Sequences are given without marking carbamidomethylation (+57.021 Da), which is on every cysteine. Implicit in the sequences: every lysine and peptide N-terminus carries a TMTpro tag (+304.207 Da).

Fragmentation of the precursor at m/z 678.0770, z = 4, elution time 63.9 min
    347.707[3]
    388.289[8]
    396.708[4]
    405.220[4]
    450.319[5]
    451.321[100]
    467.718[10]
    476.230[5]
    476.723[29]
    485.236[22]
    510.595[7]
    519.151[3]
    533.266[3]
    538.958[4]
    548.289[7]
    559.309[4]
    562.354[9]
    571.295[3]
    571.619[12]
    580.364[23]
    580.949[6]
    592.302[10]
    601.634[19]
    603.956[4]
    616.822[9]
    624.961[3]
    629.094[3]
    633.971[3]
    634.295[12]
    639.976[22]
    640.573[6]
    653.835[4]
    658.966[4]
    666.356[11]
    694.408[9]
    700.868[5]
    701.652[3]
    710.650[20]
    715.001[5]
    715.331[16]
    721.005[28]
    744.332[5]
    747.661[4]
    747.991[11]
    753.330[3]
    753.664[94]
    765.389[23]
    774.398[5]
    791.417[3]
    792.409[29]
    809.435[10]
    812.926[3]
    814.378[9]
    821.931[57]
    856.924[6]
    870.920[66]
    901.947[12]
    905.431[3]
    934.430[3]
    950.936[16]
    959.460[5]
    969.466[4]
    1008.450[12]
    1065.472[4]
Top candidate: HIYQRDDVS[+79.9663]EICDNEK (confident)
Modified residues: phosphorylation on S9 | Share of listed intensity explained: 73% | Backbone bonds with an ion: 9 of 15 | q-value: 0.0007 | Source protein: Ubiquitin-like protein, putative (PF3D7_0922100, Q8I2T2) | Organism: Plasmodium falciparum | Measured neutral mass: 2708.279 Da | Order not fixed by the main ion series: H1-D6, S9-E10
Assignments: 451.32 is y1, 580.36 is y2, 694.41 is y3, 347.71 is y3(2+), 809.44 is y4, 405.22 is y4(2+), 969.47 is y5, 485.24 is y5(2+), 559.31 is b6(2+), 616.82 is b7(2+), 666.36 is b8(2+), 814.38 is b10(2+), 870.92 is b11(2+), 580.95 is b11(3+), 950.94 is b12(2+), 634.30 is b12(3+), 1008.45 is b13(2+), 1065.47 is b14(2+), 710.65 is b14(3+), 753.66 is b15(3+), 562.35 is y2-H2O, 791.42 is y4-H2O, 792.41 is y4-NH3, 396.71 is y4-NH3(2+), 476.23 is y5-H2O(2+), 476.72 is y5-NH3(2+), 533.27 is y6-NH3(2+), 700.87 is b9-H3PO4(2+), 765.39 is b10-H3PO4(2+), 821.93 is b11-H3PO4(2+), 901.95 is b12-H3PO4(2+), 959.46 is b13-H3PO4(2+), 519.15 is internal CDNE

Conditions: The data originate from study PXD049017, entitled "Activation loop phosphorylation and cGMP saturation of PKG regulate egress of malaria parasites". The specimen is from Plasmodium falciparum 3D7. Sample conditions: strain: 3D7; material: schizonts; treatment: compound 2 for 2 h then washout for 15 min; extract: phosphopeptides (SMOAC TiO2 and Fe-NTA), high pH reversed-phase fraction; tmt mix: PKG-GFP control, pkg T695A and pkg T695E lines (rapamycin treated), 3 biological x 2 technical replicates; fraction: 4. Enzyme used for proteolysis: trypsin. Mass spectrometer Orbitrap Eclipse, fragmentation CID.